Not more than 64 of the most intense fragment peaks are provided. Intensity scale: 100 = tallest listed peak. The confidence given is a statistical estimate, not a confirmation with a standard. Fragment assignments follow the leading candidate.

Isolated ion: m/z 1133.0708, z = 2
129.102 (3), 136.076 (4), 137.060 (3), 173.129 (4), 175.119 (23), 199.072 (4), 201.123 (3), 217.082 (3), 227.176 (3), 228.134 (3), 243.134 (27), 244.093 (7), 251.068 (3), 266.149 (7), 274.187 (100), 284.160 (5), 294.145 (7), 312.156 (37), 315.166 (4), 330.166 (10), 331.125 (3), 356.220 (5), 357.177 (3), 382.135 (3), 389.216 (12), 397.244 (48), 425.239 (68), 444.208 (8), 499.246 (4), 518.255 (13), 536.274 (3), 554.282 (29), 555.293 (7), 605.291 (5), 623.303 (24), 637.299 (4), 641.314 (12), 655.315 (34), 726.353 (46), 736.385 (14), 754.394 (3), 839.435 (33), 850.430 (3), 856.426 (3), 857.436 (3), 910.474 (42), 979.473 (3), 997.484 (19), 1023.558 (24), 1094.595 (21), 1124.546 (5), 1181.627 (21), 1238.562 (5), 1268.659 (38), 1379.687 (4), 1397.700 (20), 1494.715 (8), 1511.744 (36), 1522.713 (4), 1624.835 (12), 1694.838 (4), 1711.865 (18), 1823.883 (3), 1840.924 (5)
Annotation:
- 175.119: y1
- 274.187: y2
- 389.216: y3
- 518.255: y4
- 655.315: y5
- 726.353: y6
- 839.435: y7
- 910.474: y8
- 1023.558: y9
- 1094.595: y10
- 1181.627: y11
- 1268.659: y12
- 1397.700: y13
- 1511.744: y14
- 1624.835: y15
- 1711.865: y16
- 856.426: y16 2+
- 199.072: b2
- 312.156: b3
- 425.239: b4
- 554.282: b5
- 641.314: b6
- 754.394: b7
- 997.484: b9
- 637.299: y5-H2O
- 1379.687: y13-H2O
- 1494.715: y14-NH3
- 1694.838: y16-NH3
- 1823.883: y17-NH3
- 294.145: b3-H2O
- 536.274: b5-H2O
- 623.303: b6-H2O
- 736.385: b7-H2O
- 850.430: b8-H2O
- 979.473: b9-H2O
- 284.160: a3
- 397.244: a4
- 173.129: internal-SL-CO
- 201.123: internal-SL
- 217.082: internal-ES
- 227.176: internal-LL
- 228.134: internal-LN
- 243.134: internal-LE
- 244.093: internal-NE
- 315.166: internal-SLN
- 330.166: internal-LES
- 331.125: internal-NES
- 356.220: internal-LLE
- 357.177: internal-LNE
- 382.135: internal-HED
- 444.208: internal-ESLN
Interpretation: (pyro)-QSLLESLNESSALALAHEDVR (99%)
PTMs: cyclisation to pyroglutamate on the N-terminus
Formula: C96H157N27O36
Mass error: -0.6 ppm
Backbone bonds with an ion: 19 of 20
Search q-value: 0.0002
Protein: PCI domain-containing protein (PTSG_10905, F2URC3)
Organism: Salpingoeca rosetta
Precursor neutral mass: 2264.127 Da
Residues the ladder does not order: Q1-S2

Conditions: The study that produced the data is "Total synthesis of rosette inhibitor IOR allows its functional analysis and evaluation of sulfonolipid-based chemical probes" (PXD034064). Enzyme: trypsin.